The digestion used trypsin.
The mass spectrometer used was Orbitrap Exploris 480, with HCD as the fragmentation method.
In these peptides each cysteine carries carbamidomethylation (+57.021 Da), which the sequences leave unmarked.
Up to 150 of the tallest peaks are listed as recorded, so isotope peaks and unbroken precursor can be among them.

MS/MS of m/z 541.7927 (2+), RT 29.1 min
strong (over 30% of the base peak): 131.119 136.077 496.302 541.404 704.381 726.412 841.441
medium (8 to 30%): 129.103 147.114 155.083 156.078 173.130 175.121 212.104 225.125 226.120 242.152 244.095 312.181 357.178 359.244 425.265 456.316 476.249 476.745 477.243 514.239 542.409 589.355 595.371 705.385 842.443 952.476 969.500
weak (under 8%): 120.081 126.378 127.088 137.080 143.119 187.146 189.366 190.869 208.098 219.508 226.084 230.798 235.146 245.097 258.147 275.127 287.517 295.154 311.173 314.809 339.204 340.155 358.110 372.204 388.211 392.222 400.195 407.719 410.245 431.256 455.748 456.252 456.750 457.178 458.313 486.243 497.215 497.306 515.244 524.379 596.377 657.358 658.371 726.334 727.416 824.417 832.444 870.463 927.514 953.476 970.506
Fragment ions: 156.08 -> y1, 225.13 -> b2-NH3, 242.15 -> b2, 244.10 -> int. QD, 245.10 -> int. QD+i, 295.15 -> y2-NH3, 312.18 -> y2, 340.16 -> b3-NH3, 357.18 -> b3, 425.27 -> y3, 455.75 -> b8-NH3²⁺, 476.25 -> y8-H2O²⁺, 496.30 -> y4, 497.31 -> y4+i, 595.37 -> y5, 596.38 -> y5+i, 726.41 -> y6, 727.42 -> y6+i, 824.42 -> y7-NH3, 841.44 -> y7, 842.44 -> y7+i, 927.51 -> b8, 952.48 -> y8-NH3, 953.48 -> y8-NH3+i, 969.50 -> y8, 970.51 -> y8+i
Hits:
1. IQDMVAIRH [confident, 99%]
Modified residues: none
Chemical formula: C46H79N15O13S
Theoretical neutral mass: 1081.5702 Da
Error: +0.6 ppm
Backbone bonds with an ion: 8 of 8
Neutral mass: 1081.571 Da
Peptide ends: one end was not made by the enzyme
Residues whose order the peaks leave open: none